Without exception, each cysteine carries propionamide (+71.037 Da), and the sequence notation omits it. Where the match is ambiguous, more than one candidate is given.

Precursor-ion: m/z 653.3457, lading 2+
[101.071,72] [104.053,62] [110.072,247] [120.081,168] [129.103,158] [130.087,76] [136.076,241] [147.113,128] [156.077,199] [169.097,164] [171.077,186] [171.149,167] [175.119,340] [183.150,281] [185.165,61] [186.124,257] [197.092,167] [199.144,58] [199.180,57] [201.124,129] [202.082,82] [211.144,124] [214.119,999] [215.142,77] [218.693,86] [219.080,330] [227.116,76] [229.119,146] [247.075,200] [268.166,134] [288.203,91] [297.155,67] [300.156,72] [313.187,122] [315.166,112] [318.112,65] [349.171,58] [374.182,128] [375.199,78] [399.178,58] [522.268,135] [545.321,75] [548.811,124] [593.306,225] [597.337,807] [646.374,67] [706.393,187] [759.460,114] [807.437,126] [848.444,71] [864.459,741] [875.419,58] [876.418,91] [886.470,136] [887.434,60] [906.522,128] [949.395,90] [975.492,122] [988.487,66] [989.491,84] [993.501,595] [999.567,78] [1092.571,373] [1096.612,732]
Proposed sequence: VNVEGTLAFAER - 99%
Formula: C57H92N16O19 | Precursor error: +3.4 ppm | Explained intensity: 40% | Bonds covered: 9 of 11 | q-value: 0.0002 | Observed mass: 1304.677 Da
Fragment annotation: imm(F) at 120.081, y1 at 175.119, a2 at 186.124, b2-NH3 at 197.092, b2 at 214.119, b3 at 313.187, y3 at 375.199, y4 at 522.268, y5 at 593.306, y6 at 706.393, y7 at 807.437, y8 at 864.459, y9-H2O at 975.492, y9 at 993.501, y10 at 1092.571

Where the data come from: Proteins were proteolysed with trypsin. Spectrometer: Q Exactive.